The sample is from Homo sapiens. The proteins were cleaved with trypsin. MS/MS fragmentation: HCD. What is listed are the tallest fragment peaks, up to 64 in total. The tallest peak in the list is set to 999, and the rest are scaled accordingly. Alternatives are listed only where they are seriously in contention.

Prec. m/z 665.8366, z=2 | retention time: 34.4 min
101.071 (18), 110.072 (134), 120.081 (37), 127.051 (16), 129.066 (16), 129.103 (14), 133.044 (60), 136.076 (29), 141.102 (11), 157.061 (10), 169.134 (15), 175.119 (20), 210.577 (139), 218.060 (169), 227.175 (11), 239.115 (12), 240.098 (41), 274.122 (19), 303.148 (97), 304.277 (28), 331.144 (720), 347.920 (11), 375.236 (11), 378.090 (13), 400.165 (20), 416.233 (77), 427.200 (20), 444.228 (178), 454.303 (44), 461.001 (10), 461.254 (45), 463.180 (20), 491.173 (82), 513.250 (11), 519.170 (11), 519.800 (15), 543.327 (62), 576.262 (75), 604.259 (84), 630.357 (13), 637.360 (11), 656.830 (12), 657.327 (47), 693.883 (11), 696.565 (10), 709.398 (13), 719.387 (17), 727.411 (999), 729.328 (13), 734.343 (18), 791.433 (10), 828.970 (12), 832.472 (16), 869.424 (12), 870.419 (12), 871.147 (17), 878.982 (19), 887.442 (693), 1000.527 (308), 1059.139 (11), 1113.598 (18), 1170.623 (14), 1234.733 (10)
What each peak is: 175.119 -> y1 +R, 375.236 -> y3 +SL, 543.327 -> y5 +PA, 630.357 -> y6 +S, 727.411 -> y7 +P, 887.442 -> y8 +C(+57.02), 1000.527 -> y9 +L, 1170.623 -> y11 +GL, 218.060 -> b2 +C(+57.02)G, 331.144 -> b3 +L, 444.228 -> b4 +L, 604.259 -> b5 +C(+57.02), 709.398 -> y7-H2O, 869.424 -> y8-H2O, 870.419 -> y8-NH3, 133.044 -> a1, 303.148 -> a3, 416.233 -> a4, 576.262 -> a5, 656.830 -> p-H2O^2+, 657.327 -> p-NH3^2+, 227.175 -> internal LL, 274.122 -> internal LC(+57.02)
Plausible peptides: {"C(+57.02)GLLC(+57.02)PSPASLR": "very strong, 99%"}
Calculated monoisotopic mass: 1329.6533 Da; Precursor error: +4.0 ppm; Cleavages seen: 9 of 11